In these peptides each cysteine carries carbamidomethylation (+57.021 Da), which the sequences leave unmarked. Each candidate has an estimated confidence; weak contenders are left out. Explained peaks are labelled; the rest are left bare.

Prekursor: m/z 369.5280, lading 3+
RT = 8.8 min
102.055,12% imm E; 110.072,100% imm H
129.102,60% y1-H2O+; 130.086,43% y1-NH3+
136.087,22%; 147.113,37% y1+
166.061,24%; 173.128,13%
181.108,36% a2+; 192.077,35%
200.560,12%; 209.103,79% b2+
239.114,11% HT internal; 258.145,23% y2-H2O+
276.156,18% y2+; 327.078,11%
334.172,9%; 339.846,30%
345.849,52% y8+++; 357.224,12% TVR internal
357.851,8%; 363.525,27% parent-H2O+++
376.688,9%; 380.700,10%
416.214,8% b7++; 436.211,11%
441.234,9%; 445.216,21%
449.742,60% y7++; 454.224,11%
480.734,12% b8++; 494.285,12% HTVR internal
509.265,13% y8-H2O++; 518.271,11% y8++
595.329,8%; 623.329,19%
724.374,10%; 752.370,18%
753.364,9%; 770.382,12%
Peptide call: AHTVRHEEK
Chance of being right: 98%
Molecular formula: C46H75N17O15
Calculated mass: 1105.5629 Da
Explained intensity: 67%
Measured neutral mass: 1105.562 Da

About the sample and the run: Taxonomy: Homo sapiens. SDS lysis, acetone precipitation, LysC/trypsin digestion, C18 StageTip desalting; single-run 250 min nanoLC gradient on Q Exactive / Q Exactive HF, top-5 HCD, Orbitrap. The sample was digested using trypsin. Which fragmentation method? HCD.